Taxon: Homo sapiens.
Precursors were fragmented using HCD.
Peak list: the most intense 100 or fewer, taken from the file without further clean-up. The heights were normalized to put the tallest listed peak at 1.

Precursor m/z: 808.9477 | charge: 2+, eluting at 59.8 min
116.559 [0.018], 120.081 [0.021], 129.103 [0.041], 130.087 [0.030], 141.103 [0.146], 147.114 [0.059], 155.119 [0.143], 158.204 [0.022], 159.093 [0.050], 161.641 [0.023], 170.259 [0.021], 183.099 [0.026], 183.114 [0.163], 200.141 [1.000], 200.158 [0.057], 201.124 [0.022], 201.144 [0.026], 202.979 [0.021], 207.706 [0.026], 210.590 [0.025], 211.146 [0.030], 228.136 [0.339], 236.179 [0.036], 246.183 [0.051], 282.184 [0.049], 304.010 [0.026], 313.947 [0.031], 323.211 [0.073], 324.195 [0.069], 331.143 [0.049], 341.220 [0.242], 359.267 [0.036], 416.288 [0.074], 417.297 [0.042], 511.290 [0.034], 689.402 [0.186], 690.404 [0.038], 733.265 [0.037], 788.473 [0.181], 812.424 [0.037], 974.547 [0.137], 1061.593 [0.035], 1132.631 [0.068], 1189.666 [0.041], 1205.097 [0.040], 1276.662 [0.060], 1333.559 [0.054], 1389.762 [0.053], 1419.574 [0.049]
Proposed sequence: NILSGASWVSWGLVK
Certainty: 0.99
Monoisotopic mass: 1615.8722 Da
Precursor error: +5.3 ppm
Matched intensity: 75%
Bond coverage: 11 of 14
Organism: Homo sapiens
Neutral mass: 1615.881 Da
Residues the ladder does not order: N1-I2, S4-G5, S10-W11
Peak assignments:
200.14 a2
228.14 b2
341.22 b3
689.40 y6
788.47 y7
183.11 int. LS-H2O
974.55 y8
416.29 y4
323.21 b3-H2O
324.20 b3-NH3
1132.63 y10
1276.66 y12
147.11 y1
1389.76 y13
246.18 y2
159.09 Imm-W
331.14 int. SWG
129.10 y1-H2O
690.40 y6 iso1
359.27 y3
1061.59 y9
130.09 y1-NH3
201.14 a2 iso1
201.12 int. LS